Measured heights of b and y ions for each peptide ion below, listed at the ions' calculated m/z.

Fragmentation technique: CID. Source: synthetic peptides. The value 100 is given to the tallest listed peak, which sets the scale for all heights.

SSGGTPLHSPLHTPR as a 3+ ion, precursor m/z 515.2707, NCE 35
175.071	5	b2
175.119	5	y1
187.113	1	y3²⁺
232.093	1	b3
255.643	2	y4²⁺
272.172	2	y2
289.114	1	b4
312.185	1	y5²⁺
360.711	2	y6²⁺
369.182	2	b8²⁺
373.219	3	y3
390.162	3	b5
404.227	3	y7²⁺
412.698	1	b9²⁺
461.225	5	b10²⁺
472.757	5	y8²⁺
487.215	8	b6
510.278	1	y4
529.299	1	y9²⁺
577.825	55	y10²⁺
586.296	4	b12²⁺
600.299	1	b7
623.362	2	y5
628.349	9	y11²⁺
636.820	1	b13²⁺
656.860	11	y12²⁺
685.347	100	b14²⁺
685.370	100	y13²⁺
720.415	4	y6
737.358	1	b8
807.447	2	y7
824.390	1	b9
944.506	1	y8
1034.526	1	b11
1057.590	1	y9
1154.643	1	y10

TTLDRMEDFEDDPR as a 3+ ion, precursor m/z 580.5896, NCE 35
175.119	6	y1
194.103	1	y3²⁺
203.103	9	b2
272.172	55	y2
294.161	3	b5²⁺
316.138	5	y5²⁺
316.187	5	b3
387.199	7	y3
389.672	7	y6²⁺
424.203	9	b7²⁺
431.214	4	b4
447.185	44	y7²⁺
481.716	14	b8²⁺
502.226	100	y4
555.250	11	b9²⁺
587.315	2	b5
619.772	16	b10²⁺
631.268	27	y5
655.278	7	y10²⁺
677.285	7	b11²⁺
712.791	17	y11²⁺
718.355	5	b6
734.798	47	b12²⁺
769.333	80	y12²⁺
783.325	8	b13²⁺
819.857	4	y13²⁺
847.398	10	b7
893.364	24	y7
962.425	8	b8
1022.406	1	y8
1109.493	3	b9
1153.447	1	y9

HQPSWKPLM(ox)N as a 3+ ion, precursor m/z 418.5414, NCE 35
133.061	8	y1
182.092	1	b3²⁺
225.608	3	b4²⁺
266.125	2	b2
280.096	2	y2
309.668	1	y5²⁺
318.648	3	b5²⁺
363.178	1	b3
382.696	7	b6²⁺
393.180	1	y3
402.707	2	y6²⁺
431.222	1	b7²⁺
446.223	1	y7²⁺
450.210	2	b4
487.764	6	b8²⁺
490.233	5	y4
494.750	1	y8²⁺
561.282	100	b9²⁺
618.328	3	y5
636.289	8	b5
764.384	1	b6
804.407	1	y6